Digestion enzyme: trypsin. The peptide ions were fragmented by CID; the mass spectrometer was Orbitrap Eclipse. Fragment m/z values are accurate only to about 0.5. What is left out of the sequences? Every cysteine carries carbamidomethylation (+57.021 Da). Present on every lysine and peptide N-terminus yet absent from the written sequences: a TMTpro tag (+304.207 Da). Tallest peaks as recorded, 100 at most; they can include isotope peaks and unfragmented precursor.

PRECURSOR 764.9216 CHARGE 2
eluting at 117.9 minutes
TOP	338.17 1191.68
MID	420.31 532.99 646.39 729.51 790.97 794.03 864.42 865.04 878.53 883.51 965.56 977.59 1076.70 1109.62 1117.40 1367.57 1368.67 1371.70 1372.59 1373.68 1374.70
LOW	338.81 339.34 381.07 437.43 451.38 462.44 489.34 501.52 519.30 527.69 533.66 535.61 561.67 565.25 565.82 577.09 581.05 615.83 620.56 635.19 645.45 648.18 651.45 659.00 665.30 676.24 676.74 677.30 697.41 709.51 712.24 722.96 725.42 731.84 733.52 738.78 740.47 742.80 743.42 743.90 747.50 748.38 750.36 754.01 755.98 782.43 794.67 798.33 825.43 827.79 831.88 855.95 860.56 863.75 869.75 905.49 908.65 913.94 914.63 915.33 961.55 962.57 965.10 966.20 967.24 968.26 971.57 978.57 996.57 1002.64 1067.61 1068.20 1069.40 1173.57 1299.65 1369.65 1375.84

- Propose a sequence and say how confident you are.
  DLLTMVVDYR
Match confidence: high
Runners-up: nothing close

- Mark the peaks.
  1191.68 = b8; 338.17 = y2; 1109.62 = y9; 420.31 = b1; 977.59 = b6; 646.39 = b3; 878.53 = b5; 1076.70 = b7; 729.51 = b4-H2O; 883.51 = y7; 755.98 = parent-H2O 2+; 747.50 = b4; 996.57 = y8; 860.56 = b5-H2O; 651.45 = y5